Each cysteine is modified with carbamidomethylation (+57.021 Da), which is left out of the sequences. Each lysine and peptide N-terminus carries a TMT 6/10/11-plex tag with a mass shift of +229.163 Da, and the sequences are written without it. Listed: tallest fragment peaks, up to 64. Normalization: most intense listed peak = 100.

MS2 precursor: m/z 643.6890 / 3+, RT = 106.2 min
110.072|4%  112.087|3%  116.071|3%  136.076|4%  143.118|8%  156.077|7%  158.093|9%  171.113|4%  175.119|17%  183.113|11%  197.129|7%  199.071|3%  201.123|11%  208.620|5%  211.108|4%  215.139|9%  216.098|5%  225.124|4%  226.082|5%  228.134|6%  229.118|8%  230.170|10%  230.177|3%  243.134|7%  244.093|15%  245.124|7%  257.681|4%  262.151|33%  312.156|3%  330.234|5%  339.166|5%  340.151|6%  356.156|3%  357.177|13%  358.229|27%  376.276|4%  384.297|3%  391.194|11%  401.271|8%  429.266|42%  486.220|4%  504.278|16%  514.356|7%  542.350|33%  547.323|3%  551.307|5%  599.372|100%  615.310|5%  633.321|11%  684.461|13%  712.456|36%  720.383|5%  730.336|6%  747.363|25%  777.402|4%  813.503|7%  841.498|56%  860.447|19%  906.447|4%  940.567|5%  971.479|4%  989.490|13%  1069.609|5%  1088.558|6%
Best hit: QAIGIEVELNEIESR [99%]
Modifications: only the fixed ones
Chemical formula: C80[13C]4H142N21[15N]O29
Theoretical neutral mass: 1928.0418 Da
Bond coverage: 14 of 14
Protein match: Nuclear pore complex protein Nup205 (NUP205, Q92621)
Location: 683-697
Residues the ladder does not order: none
Peak assignments: imm(R-NH3) (112.087), int(IG-CO) (143.118), y1-NH3 (158.093), int(IG) (171.113), y1 (175.119), int(EV-CO) (201.123), int(EV-H2O) (211.108), int(IE-CO) (215.139), int(NE-CO) (216.098), int(IE-H2O) (225.124), int(NE-H2O) (226.082), int(LN) (228.134), int(EV) (229.118), tag ion (230.170), int(IE) (243.134), int(NE) (244.093), y2-NH3 (245.124), y2 (262.151), a1 (330.234), int(ELN-H2O) (339.166), int(ELN) (357.177), b1 (358.229), y3 (391.194), a2 (401.271), b2 (429.266), int(ELNE) (486.220), y4 (504.278), a3 (514.356), b3 (542.350), b4 (599.372), y5-H2O (615.310), y5 (633.321), a5 (684.461), b5 (712.456), y6-NH3 (730.336), y6 (747.363), a6 (813.503), b6 (841.498), y7 (860.447), b7 (940.567), y8-H2O (971.479), y8 (989.490), b8 (1069.609), y9 (1088.558)

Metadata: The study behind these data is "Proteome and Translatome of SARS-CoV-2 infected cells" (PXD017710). The sample under study is from Homo sapiens. Protein cleavage by trypsin. Fragment spectra were generated by HCD and measured on Q Exactive HF.